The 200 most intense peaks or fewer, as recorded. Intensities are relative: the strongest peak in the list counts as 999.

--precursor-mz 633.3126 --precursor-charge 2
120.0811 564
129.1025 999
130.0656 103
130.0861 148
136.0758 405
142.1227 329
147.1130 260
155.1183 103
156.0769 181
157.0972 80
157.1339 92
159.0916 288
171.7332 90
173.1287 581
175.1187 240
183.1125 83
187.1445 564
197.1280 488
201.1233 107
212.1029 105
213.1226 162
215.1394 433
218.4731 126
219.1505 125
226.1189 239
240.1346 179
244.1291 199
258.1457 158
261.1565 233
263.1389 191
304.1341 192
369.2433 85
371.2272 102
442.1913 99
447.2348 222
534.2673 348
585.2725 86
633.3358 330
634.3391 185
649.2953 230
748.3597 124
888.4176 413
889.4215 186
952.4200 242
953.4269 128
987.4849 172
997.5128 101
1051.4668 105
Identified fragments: 129.1025 = y1-H2O+; 130.0861 = y1-NH3+; 147.1130 = y1+; 159.0916 = imm W; 187.1445 = a2+; 197.1280 = b2-H2O+; 215.1394 = b2+; 240.1346 = int. TVG-H2O; 244.1291 = y2-NH3+; 258.1457 = int. TVG; 261.1565 = y2+; 304.1341 = int. VGM(ox); 371.2272 = b4+; 447.2348 = y3+; 534.2673 = y4+; 649.2953 = y5+; 748.3597 = y6+; 888.4176 = y8-CH4SO+; 889.4215 = y8-CH4SO+ 13C; 952.4200 = y8+; 953.4269 = y8+ 13C; 987.4849 = y9-CH4SO+
Peptide call: ITVGM(ox)VDSWNK
ID confidence: 0.99
Chemical formula: C55H88N14O18S | Monoisotopic mass: 1264.6122 Da | Matched intensity: 56% | Order not shown by the fragments: I1-T2

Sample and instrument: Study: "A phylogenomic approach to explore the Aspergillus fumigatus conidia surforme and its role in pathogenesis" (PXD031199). Recorded for this sample: material: conidial surface peptides (trypsin shaving); medium: potato dextrose agar. Protein cleavage by trypsin. The instrument used was Q Exactive HF.